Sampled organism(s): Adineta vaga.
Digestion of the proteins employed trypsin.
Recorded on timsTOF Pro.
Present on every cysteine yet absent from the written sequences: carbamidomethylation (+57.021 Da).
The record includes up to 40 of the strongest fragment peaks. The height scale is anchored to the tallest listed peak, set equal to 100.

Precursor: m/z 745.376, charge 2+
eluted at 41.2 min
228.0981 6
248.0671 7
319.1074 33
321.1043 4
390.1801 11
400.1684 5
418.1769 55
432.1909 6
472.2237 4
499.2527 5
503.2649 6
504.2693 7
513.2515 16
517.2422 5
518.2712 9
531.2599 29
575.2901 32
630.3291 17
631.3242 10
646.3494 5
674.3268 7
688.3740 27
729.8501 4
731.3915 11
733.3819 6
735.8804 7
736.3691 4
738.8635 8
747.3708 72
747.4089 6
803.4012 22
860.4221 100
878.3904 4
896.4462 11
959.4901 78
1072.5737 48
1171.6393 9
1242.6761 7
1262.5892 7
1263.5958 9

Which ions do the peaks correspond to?
860.4221 y9 | 959.4901 y10 | 418.1769 b4 | 1072.5737 y11 | 319.1074 b3 | 575.2901 y6 | 531.2599 b5 | 688.3740 y7 | 803.4012 y8 | 630.3291 b6 | 513.2515 b5-18 | 390.1801 a4 | 1171.6393 y12 | 518.2712 y5 | 248.0671 b2 | 1242.6761 y13 | 503.2649 a5 | 400.1684 b4-18 | 736.3691 prec-18^2

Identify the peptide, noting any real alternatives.
SCAVIVGDIGGTNAR
Posterior probability: 99%

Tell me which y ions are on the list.
y5, y6, y7, y8, y9, y10, y11, y12 and y13.

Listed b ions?
b2, b3, b4, b5 and b6.

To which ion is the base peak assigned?
The peak at m/z 860.4221 is y9: the last 9 residues (GDIGGTNAR), charge 1+.

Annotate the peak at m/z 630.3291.
The m/z 630.3291 peak is b6, meaning the first 6 residues (SCAVIV), charge 1+.